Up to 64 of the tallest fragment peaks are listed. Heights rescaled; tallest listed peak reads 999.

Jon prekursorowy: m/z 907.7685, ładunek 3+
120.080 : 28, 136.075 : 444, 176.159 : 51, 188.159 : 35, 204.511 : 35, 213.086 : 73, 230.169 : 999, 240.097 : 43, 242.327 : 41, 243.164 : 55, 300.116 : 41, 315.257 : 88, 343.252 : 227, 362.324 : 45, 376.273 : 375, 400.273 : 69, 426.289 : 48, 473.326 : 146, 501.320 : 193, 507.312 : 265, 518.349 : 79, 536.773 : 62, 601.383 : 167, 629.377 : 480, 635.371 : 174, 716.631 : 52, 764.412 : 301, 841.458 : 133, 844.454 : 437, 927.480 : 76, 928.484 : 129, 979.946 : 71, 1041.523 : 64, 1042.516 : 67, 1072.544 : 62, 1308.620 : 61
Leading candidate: [TMT6plex]-LGTQPDSGSSTYQENYEQMK[TMT6plex] (high)
PTMs: a TMT 6/10/11-plex tag on the N-terminus and a TMT 6/10/11-plex tag on K20
Elemental formula: C110[13C]8H183N27[15N]2O42S
Theoretical neutral mass: 2720.3005 Da
Mass error: -6.2 ppm
Intensity explained: 79%
Bond coverage: 13 of 19
Source protein: Methylcrotonoyl-CoA carboxylase beta chain, mitochondrial (Mccc2, Q5XIT9)
Protein positions: 31-50
Taxon: Rattus norvegicus
Order taken from the database: P5-D6, G8-S9, S10-E14
Annotated peaks:
120.080 : 28 ?, 136.075 : 444 imm(Y), 176.159 : 51 ?, 188.159 : 35 ?, 204.511 : 35 ?, 213.086 : 73 internal-PD, 230.169 : 999 whole tag, 240.097 : 43 ?, 242.327 : 41 ?, 243.164 : 55 ?, 300.116 : 41 internal-PDS, 315.257 : 88 a1, 343.252 : 227 b1, 362.324 : 45 ?, 376.273 : 375 y1, 400.273 : 69 b2, 426.289 : 48 ?, 473.326 : 146 a3, 501.320 : 193 b3, 507.312 : 265 y2, 518.349 : 79 ?, 536.773 : 62 ?, 601.383 : 167 a4, 629.377 : 480 b4, 635.371 : 174 y3, 716.631 : 52 ?, 764.412 : 301 y4, 841.458 : 133 b6, 844.454 : 437 ?, 927.480 : 76 y5, 928.484 : 129 b7, 979.946 : 71 ?, 1041.523 : 64 y6, 1042.516 : 67 ?, 1072.544 : 62 b9, 1308.620 : 61 ?

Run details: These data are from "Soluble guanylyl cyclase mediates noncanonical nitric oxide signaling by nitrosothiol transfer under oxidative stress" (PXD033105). The study covers Mus musculus and Rattus norvegicus. Proteolysis was carried out with trypsin. Run on Q Exactive HF.